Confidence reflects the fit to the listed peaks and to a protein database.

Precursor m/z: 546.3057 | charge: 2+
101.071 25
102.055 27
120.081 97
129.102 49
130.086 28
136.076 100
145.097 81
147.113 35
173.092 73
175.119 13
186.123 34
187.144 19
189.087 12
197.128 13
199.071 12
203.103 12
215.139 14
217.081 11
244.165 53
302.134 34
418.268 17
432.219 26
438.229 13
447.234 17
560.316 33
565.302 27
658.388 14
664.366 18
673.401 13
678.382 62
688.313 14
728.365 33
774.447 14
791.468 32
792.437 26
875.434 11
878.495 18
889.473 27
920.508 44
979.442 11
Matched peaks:
147.11 → y1
244.17 → y2
678.38 → y6
791.47 → y7
878.50 → y8
129.10 → y1-H2O
130.09 → y1-NH3
186.12 → a2
136.08 → imm Y
Assignment: NVSLGYTLPK
Probability: 0.85
Mods: none | Mass error: -5.0 ppm | Intensity explained: 34% | Order not shown by the fragments: N1-V2, G5-L8

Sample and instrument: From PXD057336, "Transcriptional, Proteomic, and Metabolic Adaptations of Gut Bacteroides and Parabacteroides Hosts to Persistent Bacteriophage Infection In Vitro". Pellets and lyophilized supernatants were lysed in SDS/TEAB, reduced with DTT, alkylated with IAA and trypsin-digested on S-Trap columns. 1D nanoLC-MS/MS ran on a 75 cm C18 column with a 140 min gradient on an Orbitrap Exploris 480, top-15 DDA. The enzyme used for digestion was trypsin. Instrument = Orbitrap Exploris 480; fragmentation = HCD.